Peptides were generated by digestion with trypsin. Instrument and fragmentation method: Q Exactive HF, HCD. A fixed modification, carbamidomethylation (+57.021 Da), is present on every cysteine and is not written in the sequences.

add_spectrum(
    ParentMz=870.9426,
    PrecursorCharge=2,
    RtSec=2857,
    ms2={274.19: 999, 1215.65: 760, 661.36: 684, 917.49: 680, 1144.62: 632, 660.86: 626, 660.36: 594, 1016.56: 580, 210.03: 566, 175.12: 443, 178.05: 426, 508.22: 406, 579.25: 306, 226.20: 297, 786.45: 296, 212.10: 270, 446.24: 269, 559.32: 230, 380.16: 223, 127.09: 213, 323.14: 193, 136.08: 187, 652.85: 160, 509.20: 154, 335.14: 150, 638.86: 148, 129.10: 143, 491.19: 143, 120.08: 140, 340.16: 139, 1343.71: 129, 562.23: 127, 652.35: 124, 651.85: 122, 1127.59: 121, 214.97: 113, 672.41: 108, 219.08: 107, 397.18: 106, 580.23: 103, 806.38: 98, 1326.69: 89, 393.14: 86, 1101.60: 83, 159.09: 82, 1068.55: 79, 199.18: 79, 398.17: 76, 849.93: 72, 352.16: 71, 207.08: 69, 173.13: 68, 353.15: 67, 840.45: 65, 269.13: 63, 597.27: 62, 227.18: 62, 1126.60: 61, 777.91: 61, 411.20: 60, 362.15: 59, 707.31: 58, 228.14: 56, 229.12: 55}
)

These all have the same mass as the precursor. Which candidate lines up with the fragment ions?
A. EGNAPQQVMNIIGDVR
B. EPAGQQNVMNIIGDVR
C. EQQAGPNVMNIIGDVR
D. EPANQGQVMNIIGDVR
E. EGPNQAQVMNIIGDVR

It is E, EGPNQAQVMNIIGDVR. Matches among the b and y ions: 11 for A, 8 for B, 8 for C, 10 for D and 14 for E.

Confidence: 0.99
Fragment matches:
mz,ion
175.12,y1
199.18,int. II-CO
212.10,int. PN
227.18,int. II
228.14,int. QV
269.13,int. GPN
274.19,y2
340.16,int. PNQ
380.16,b4-H2O
397.18,int. GPNQ
398.17,b4
411.20,int. PNQA
446.24,y4
508.22,b5-H2O
509.20,b5-NH3
559.32,y5
579.25,b6-H2O
580.23,b6-NH3
597.27,b6
672.41,y6
707.31,b7-H2O
777.91,y14++
786.45,y7
806.38,b8-H2O
917.49,y8
1016.56,y9
1126.60,y10-H2O
1127.59,y10-NH3
1144.62,y10
1215.65,y11
1326.69,y12-NH3
1343.71,y12